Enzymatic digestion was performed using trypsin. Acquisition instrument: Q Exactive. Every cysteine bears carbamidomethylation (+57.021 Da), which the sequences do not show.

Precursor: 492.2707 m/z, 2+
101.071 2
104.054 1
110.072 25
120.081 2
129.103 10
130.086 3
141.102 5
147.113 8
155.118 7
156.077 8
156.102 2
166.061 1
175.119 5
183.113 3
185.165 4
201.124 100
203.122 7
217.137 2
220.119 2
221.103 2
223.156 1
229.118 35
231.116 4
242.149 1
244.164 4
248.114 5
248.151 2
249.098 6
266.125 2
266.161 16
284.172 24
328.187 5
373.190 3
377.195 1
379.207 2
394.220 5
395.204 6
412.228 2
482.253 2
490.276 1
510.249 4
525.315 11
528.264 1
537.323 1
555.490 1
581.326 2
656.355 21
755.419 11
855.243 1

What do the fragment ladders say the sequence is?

Taking the precursor at m/z 492.2707 with its charge of 2+, we get a neutral mass of 982.527 Da.

y series from the C-terminal end, starting value H2O + H+ (19.018):
y1 147.113: +128.095 = K
y2 284.172: +137.059 = H
y3 412.228: +128.056 = Q
y4 525.315: +113.087 = L/I
y5 656.355: +131.040 = M
y6 755.419: +99.064 = V
Gap between the last y ion and the whole peptide (MH+): 228.12 = a gap that fits D + L/I, or E + V (order open)

b series, read from the N-terminus, starting from a proton (1.007):
b2 229.118: +228.111 = a gap that fits D + L/I, or E + V, or M + P (order open)
b3 328.187: +99.069 = V

Sequence with mass gaps: [228.111]VMLQHK. Read L as L or I.

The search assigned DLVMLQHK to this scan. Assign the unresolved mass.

Gap 228.111 -> DL (228.111)
Whole peptide: calculated 982.527 Da, measured 982.527.

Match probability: 99%
Fragment annotation: y1 (147.113), y2 (284.172), y3 (412.228), y4 (525.315), y5 (656.355), y6 (755.419), b2 (229.118), b3 (328.187), y1-H2O (129.103), y1-NH3 (130.086), y2-H2O (266.161), y3-H2O (394.220), y3-NH3 (395.204), a2 (201.124), int VM-CO (203.122), int VM (231.116), int LQ (242.149), int QH (266.125), int MLQ (373.190), int LQH (379.207), int MLQH (510.249), imm Q (101.071), imm M (104.054), imm H (110.072)